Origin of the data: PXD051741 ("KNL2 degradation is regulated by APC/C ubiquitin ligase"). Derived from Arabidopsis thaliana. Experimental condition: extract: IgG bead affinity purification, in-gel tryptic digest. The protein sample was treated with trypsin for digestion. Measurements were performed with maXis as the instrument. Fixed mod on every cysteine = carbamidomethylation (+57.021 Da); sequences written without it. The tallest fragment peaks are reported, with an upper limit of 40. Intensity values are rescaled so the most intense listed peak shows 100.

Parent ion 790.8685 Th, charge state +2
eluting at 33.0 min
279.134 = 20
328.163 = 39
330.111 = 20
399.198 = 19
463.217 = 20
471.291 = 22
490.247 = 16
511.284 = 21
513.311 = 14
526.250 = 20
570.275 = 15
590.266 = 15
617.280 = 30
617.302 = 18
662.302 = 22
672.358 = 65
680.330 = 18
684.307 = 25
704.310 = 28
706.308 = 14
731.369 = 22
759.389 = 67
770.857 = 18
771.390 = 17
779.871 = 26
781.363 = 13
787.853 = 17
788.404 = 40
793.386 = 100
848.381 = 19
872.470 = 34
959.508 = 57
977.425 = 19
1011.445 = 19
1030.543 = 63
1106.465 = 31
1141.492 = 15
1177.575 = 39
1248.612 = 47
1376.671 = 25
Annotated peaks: {"1011.445": "y8", "684.307": "y12²⁺"}
Sequences that fit:
1. VNGAVETCFGSFHR	possible
Observed mass: 1579.722 Da